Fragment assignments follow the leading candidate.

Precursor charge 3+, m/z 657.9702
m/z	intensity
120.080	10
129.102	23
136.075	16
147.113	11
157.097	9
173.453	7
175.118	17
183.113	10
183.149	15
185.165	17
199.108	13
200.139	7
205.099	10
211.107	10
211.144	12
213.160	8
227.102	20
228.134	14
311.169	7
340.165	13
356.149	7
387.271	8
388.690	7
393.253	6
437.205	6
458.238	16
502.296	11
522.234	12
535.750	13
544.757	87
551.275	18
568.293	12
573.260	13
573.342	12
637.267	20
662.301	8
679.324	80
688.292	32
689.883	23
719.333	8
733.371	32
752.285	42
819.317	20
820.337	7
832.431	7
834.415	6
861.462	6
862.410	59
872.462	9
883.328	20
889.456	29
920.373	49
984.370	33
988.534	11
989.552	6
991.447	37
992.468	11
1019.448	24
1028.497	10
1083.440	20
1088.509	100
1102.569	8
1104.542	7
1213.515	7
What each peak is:
175.118  y1 +R
522.234  y4 +AM(+15.99)E
637.267  y5 +D
752.285  y6 +D
883.328  y7 +M
984.370  y8 +T
1083.440  y9 +V
200.139  b2 +KA
679.324  b6
340.165  b6++
388.690  b7++ +P
889.456  b8 +L
988.534  b9 +V
458.238  y4-CH4SO
573.260  y5-CH4SO
688.292  y6-CH4SO
920.373  y8-CH4SO
1019.448  y9-CH4SO
183.113  b2-NH3
662.301  b6-NH3
861.462  a8
136.075  imm(Y)
Possible sequences:
* KAMGYQPLVTMDDAM(+15.99)ER [almost certain, 99%]
Mods: oxidation on M15
Calculated mass: 1970.8900 Da
Error: -0.6 ppm
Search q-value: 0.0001
Order not shown by the fragments: K1-A2, M3-Q6, A14-E16

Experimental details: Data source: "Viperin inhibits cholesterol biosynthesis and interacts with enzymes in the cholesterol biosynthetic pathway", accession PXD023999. Sample: Homo sapiens. Sample conditions: strain: HEK293T; material: cells; genotype: 3x-FLAG-viperin overexpression; treatment: anti-FLAG pull-down; extract: anti-FLAG immunoprecipitation. Cleavage enzyme: trypsin. Spectra were recorded on Orbitrap Fusion using HCD fragmentation.